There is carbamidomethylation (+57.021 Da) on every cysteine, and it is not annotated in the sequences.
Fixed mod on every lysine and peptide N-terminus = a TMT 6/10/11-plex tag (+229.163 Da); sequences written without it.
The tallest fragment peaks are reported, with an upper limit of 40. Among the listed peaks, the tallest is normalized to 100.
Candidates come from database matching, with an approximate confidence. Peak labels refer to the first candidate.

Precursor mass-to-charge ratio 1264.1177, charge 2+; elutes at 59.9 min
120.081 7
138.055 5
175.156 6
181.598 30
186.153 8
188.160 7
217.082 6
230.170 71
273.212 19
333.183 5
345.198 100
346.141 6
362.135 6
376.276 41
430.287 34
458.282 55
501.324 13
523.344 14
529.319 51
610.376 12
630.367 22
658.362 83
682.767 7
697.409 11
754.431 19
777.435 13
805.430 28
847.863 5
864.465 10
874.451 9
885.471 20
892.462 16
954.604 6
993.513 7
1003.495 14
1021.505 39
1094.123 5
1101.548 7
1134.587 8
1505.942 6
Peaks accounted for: 376.276 is y1, 523.344 is y2, 610.376 is y3, 697.409 is y4, 754.431 is y5, 885.471 is y6, 1101.548 is y8, 345.198 is b1, 458.282 is b2, 529.319 is b3, 658.362 is b4, 805.430 is b5, 892.462 is b6, 1021.505 is b7, 1134.587 is b8, 874.451 is b6-H2O, 1003.495 is b7-H2O, 430.287 is a2, 501.324 is a3, 630.367 is a4, 777.435 is a5, 864.465 is a6, 993.513 is a7, 217.082 is SE internal, 120.081 is immonium F, 230.170 is tag ion
Proposed peptide: DLAEFSELEYSEMGSSFK
Reliability: confident
Modified residues: only the fixed ones
Elemental formula: C107[13C]8H173N21[15N]2O38S
Matched intensity: 85%
Source protein: Reticulon-4 (Rtn4, Q9JK11)

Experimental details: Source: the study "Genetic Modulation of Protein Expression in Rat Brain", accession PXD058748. Material from Rattus norvegicus was analysed. Whole brain lysed in urea, Lys-C and trypsin digestion, 11-plex or 16-plex TMT labelling, offline basic reversed-phase fractionation, acidic LC-MS/MS on Orbitrap Fusion. Sample conditions: material: whole brain. Protein cleavage by trypsin. The instrument was Orbitrap Fusion, and the fragmentation method was HCD.